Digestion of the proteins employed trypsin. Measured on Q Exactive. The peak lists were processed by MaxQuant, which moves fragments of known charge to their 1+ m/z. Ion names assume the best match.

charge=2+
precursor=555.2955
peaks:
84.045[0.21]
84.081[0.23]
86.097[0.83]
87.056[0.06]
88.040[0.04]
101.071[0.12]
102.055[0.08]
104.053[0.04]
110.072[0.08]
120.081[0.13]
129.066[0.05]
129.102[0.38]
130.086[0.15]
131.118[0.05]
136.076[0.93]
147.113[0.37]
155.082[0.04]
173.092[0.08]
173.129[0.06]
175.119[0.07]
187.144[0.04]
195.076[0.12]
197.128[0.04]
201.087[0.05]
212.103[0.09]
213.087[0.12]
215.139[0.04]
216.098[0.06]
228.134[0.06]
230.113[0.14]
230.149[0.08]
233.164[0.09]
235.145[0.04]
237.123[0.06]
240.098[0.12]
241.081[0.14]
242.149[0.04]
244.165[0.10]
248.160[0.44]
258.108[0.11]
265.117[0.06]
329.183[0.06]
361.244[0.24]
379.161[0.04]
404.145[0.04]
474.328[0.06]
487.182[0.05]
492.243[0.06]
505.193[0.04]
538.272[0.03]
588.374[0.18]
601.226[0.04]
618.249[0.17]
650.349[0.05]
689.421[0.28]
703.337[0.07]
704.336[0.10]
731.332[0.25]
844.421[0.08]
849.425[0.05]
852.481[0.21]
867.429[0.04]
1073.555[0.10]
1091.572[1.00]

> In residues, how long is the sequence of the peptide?
Residues: 9.

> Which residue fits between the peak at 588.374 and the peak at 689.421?
That is a gap of 101.047, so it matches threonine (T) (residue mass 101.048).

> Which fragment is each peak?
147.11 = y1; 248.16 = y2; 361.24 = y3; 474.33 = y4; 588.37 = y5; 689.42 = y6; 852.48 = y7; 258.11 = b2; 129.10 = y1-H2O; 130.09 = y1-NH3; 230.15 = y2-H2O; 240.10 = b2-H2O; 241.08 = b2-NH3; 404.15 = b3-NH3; 505.19 = b4-NH3; 618.25 = b5-H2O; 731.33 = b6-H2O; 844.42 = b7-H2O; 101.07 = a1; 230.11 = a2; 187.14 = internal IT-CO; 197.13 = internal IT-H2O; 215.14 = internal IT; 216.10 = internal TN; 228.13 = internal NI; 237.12 = internal YT-CO; 265.12 = internal YT; 329.18 = internal TNI; 379.16 = internal YTN; 492.24 = internal YTNI; 84.05 = imm. E-H2O; 84.08 = imm. K-NH3; 86.10 = imm. L/I; 87.06 = imm. N; 102.06 = imm. E; 136.08 = imm. Y

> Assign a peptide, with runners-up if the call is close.
QEYTNIITK, confident

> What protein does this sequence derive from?
Prefoldin subunit 2 (NEMVEDRAFT_v1g148111, A7T6Q6), residues 30 to 38.